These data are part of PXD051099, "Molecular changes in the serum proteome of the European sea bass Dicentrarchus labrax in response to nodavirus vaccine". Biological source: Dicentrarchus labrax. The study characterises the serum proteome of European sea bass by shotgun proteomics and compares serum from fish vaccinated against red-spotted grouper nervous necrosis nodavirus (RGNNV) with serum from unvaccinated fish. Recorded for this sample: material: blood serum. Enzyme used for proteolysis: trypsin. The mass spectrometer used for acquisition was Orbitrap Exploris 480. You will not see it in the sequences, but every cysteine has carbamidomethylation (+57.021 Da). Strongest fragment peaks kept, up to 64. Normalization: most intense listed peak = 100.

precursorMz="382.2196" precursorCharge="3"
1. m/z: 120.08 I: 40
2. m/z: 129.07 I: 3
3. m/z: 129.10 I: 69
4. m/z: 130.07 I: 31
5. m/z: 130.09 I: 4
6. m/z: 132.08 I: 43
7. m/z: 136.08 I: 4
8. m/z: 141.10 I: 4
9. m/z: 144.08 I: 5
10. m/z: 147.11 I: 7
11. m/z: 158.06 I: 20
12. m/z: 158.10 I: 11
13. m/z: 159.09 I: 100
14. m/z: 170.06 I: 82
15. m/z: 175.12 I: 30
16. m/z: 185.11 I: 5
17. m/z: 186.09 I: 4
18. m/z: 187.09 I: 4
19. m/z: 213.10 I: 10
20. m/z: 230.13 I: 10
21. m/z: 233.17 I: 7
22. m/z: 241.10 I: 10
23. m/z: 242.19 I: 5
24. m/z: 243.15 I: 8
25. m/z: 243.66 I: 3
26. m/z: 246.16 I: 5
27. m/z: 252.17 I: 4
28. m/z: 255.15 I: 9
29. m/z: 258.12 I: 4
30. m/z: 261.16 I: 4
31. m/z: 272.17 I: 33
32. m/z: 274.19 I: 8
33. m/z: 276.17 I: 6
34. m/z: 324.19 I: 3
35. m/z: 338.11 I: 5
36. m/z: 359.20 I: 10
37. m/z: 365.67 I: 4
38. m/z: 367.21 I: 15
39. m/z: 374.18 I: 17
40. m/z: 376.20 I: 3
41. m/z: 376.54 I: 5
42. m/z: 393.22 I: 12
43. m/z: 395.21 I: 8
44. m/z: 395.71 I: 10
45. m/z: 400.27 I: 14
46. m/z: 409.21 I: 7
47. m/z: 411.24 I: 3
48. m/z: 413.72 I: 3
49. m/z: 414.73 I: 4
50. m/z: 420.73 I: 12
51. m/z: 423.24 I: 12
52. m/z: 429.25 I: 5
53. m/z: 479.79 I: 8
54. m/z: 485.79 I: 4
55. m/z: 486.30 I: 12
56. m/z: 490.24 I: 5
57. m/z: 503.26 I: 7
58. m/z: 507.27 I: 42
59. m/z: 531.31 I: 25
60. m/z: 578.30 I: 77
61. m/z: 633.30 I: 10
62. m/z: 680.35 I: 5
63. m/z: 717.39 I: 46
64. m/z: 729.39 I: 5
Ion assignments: 175.12 = y1 +R, 272.17 = y2 +P, 400.27 = y3 +K, 531.31 = y4 +M, 717.39 = y5 +W, 359.20 = y5(2+), 423.24 = y6(2+) +K, 479.79 = y7(2+) +L, 255.15 = y2-NH3, 414.73 = y6-NH3(2+), 411.24 = b3-NH3, 376.54 = parent-NH3(3+), 159.09 = W immonium
Ranked matches:
- WLKWMKPR - 99%
Elemental formula: C56H85N15O9S
Precursor mass error: -0.5 ppm
Share of listed intensity explained: 30%
Cleavages seen: 7 of 7
Source protein: Thyroxine-binding globulin (LOC127375470, A0A8P4KNY5)
Precursor neutral mass: 1143.637 Da